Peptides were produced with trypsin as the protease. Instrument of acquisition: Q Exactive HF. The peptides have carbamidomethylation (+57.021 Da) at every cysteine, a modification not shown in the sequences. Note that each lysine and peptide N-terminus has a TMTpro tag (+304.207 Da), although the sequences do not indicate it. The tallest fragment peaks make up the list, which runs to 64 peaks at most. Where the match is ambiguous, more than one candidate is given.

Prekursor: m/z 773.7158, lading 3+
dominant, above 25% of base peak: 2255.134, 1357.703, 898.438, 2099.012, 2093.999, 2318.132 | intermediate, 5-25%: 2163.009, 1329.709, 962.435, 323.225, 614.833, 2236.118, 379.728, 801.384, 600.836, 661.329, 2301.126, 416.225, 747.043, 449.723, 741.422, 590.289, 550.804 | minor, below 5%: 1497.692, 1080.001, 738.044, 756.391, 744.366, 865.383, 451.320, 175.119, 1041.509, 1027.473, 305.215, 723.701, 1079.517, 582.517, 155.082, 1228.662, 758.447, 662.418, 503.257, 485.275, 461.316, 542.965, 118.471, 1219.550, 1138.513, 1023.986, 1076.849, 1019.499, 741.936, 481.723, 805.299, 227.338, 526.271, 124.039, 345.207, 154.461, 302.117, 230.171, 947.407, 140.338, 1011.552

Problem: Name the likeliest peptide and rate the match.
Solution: RPAEPGTSQEPGM(+15.99)ASSPSGR, secure, 99%

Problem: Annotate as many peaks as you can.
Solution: 175.119 = y1; 302.117 = internal PGM(+15.99); 305.215 = intact tag; 379.728 = b4²⁺; 416.225 = y4; 449.723 = y10-CH4SO²⁺; 461.316 = b1; 481.723 = y10²⁺; 503.257 = y5; 550.804 = b8²⁺; 590.289 = y6; 614.833 = b9²⁺; 661.329 = y7; 741.422 = b4-NH3; 744.366 = y8-CH4SO; 756.391 = b12²⁺; 758.447 = b4; 801.384 = y9-CH4SO; 865.383 = y9; 898.438 = y10-CH4SO; 962.435 = y10; 1027.473 = y11-CH4SO; 1228.662 = b9; 1329.709 = a10; 1357.703 = b10; 1497.692 = y16-CH4SO

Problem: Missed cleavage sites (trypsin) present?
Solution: None.

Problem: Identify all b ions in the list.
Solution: b1, b4, b8, b9, b10 and b12.

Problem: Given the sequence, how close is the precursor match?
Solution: Calculated m/z 773.7155 implies an error of +0.4 ppm.